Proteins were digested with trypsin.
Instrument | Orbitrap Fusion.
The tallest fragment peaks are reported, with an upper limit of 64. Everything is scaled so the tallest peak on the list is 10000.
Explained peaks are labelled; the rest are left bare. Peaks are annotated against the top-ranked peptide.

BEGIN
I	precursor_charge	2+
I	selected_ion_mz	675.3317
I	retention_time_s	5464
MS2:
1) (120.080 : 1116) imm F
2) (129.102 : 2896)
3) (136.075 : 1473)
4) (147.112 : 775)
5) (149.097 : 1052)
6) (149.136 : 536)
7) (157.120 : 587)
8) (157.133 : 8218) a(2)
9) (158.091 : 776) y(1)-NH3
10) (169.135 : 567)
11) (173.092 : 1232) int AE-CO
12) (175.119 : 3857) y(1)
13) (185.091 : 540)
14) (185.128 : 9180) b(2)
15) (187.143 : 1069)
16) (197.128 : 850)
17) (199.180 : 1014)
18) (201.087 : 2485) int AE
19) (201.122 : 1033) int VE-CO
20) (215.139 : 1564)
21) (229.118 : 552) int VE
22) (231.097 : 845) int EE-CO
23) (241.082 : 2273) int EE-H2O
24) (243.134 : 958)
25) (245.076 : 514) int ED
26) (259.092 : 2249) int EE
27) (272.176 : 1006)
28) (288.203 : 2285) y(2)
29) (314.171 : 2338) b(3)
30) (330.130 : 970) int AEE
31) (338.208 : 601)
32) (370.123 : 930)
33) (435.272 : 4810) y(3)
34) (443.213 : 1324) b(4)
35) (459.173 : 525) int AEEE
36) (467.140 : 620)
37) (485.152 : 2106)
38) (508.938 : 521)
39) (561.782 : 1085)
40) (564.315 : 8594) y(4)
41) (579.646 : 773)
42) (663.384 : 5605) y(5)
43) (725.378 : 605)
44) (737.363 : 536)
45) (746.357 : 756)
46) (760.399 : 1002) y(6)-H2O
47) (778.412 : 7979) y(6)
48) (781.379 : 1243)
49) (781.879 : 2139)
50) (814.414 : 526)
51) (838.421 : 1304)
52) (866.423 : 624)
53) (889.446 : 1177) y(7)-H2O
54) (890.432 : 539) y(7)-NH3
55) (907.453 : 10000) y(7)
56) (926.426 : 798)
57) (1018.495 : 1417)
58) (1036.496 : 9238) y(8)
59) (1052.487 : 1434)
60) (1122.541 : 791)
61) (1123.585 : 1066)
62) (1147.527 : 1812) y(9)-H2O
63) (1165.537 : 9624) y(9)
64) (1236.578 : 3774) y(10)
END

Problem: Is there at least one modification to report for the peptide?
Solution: Negative.

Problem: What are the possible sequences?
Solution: LAEEEDVEFIR (prob. 99%)

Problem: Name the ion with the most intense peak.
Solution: The annotation at m/z 907.453 is y(7), which stands for the last 7 residues (EDVEFIR), charge 1+.

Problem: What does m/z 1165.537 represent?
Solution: For m/z 1165.537, the assignment is y(9): the last 9 residues (EEEDVEFIR), charge 1+.

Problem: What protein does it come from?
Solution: Glutamine synthetase (glnA, C0CXE1, [Clostridium] asparagiforme), residues 12 to 22.